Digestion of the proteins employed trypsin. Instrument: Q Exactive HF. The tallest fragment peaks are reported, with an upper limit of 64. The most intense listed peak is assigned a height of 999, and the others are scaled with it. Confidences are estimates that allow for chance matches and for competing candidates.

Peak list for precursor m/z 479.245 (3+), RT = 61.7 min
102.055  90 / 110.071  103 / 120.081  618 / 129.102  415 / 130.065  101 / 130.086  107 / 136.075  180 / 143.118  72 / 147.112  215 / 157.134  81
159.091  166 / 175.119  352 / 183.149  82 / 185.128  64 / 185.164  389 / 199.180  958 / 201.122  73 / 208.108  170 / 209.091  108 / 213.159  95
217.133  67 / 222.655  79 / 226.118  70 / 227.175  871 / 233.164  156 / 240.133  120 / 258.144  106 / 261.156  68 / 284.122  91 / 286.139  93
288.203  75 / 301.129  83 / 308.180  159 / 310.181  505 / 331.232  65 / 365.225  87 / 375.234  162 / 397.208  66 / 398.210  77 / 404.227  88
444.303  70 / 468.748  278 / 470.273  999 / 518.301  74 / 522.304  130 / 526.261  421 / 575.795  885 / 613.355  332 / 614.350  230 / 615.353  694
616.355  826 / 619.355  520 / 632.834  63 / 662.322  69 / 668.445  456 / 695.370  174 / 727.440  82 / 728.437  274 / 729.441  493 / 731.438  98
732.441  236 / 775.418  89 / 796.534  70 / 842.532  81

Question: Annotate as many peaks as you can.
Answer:
175.119	y1
444.303	y3
222.655	y3++
404.227	y6++
468.748	y7++
526.261	y8++
575.795	y9++
286.139	b3
258.144	a3
102.055	imm. E
120.081	imm. F

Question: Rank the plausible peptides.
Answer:
1. DGIVDETFDLRR (prob. 99%)

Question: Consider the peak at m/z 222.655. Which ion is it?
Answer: The annotation at m/z 222.655 is y3++, which stands for the last 3 residues (LRR), charge 2+.